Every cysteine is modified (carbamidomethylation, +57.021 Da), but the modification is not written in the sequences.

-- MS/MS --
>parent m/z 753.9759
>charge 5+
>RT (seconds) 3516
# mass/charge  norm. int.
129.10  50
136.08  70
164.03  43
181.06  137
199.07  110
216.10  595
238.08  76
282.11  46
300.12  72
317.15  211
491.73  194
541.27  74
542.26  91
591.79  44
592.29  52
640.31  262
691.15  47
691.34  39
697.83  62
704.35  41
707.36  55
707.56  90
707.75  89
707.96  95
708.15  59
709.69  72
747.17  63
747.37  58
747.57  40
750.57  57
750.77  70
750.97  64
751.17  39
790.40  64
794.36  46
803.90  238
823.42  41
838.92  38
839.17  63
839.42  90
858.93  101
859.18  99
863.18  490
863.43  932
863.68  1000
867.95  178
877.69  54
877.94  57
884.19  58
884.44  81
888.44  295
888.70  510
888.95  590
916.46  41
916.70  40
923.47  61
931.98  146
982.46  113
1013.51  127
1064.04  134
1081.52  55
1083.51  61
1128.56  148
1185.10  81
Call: SQTPSERPTAQDVLETYQKVLDTLRDAMMSQAR
How sure: probable
Mods: none
Molecular formula: C157H261N47O56S2
Error: -0.8 ppm
Explained intensity: 43%
Bonds covered: 15 of 32
Residues the ladder does not order: S1-Q2, P4-D12, V20-L21, L24-D26, A27-M28, M29-R33
Fragment assignments: {"b23^3+": 863.43, "b2": 216.10, "y11^2+": 640.31, "y14^2+": 803.90, "b3": 317.15, "y15^2+": 867.95, "y19^2+": 1128.56, "y16^2+": 931.98, "y18^2+": 1064.04, "y17^2+": 1013.51, "b2-17": 199.07, "y20^2+": 1185.10, "y18^3+": 709.69, "b3-17": 300.12, "Imm-Y": 136.08, "prec-17^5+ M+1": 750.77, "y20^3+": 790.40, "prec-17^5+ M+2": 750.97, "y12^2+": 697.83, "y16-17^2+": 923.47, "prec-17^5+": 750.57, "y5": 592.29, "y7": 794.36, "y21^3+": 823.42, "prec-17^5+ M+3": 751.17}

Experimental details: The sample under study is from Homo sapiens. Digestion enzyme: trypsin. Frag. method: HCD.